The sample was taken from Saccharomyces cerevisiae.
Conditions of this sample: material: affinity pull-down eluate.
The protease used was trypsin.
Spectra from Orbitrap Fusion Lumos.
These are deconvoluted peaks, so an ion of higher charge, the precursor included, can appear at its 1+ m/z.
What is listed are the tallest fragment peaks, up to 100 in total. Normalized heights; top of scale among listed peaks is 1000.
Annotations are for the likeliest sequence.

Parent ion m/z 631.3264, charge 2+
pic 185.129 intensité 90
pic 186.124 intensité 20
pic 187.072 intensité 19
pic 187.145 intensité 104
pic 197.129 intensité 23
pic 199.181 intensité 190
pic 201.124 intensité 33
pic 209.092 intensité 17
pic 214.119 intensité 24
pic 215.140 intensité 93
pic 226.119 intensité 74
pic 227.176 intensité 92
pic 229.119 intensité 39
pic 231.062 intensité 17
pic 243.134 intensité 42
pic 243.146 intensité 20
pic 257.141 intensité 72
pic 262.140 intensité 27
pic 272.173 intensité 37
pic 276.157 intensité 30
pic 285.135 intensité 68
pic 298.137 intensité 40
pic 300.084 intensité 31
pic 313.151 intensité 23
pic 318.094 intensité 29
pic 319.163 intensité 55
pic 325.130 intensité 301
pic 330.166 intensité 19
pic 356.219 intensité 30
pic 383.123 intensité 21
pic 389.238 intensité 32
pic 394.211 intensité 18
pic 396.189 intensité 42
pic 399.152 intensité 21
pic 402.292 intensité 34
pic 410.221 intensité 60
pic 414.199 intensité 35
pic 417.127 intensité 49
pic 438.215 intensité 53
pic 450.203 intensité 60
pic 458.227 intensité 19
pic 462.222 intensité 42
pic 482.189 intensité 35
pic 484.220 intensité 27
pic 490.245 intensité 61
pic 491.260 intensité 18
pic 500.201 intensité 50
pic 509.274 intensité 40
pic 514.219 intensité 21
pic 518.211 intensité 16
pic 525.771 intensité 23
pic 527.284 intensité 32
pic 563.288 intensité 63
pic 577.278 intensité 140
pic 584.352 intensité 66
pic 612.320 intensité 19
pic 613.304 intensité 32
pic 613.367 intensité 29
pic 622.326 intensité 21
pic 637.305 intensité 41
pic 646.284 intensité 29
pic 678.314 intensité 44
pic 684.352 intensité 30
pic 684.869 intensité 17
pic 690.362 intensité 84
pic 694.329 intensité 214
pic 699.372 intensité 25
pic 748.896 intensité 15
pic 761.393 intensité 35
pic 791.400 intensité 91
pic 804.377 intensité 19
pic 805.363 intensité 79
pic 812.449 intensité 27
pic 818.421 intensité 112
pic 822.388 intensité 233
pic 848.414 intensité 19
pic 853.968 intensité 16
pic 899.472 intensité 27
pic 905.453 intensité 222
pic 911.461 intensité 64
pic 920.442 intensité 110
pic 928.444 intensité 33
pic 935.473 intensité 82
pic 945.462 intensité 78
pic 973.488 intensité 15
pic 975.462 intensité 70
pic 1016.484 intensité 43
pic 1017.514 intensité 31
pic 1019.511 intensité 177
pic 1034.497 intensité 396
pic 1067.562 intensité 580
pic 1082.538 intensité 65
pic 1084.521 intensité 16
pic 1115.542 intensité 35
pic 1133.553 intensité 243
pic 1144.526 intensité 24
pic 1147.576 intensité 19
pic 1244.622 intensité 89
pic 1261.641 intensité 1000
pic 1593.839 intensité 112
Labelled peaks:
  226.119 b2-NH3
  243.146 b2
  262.140 y2
  319.163 y3
  450.203 y4
  563.288 y5
  622.326 parent-H2O 2+
  678.314 y6
  699.372 b6
  791.400 y7
  812.449 b7
  920.442 y8
  1019.511 y9
  1115.542 b10
  1133.553 y10
Proposed sequence: KNVELDIMGDK (prob. 0.90)
Mods: none | Formula: C53H92N14O19S | Explained intensity: 14% | Measured neutral mass: 1260.638 Da | Order taken from the database: none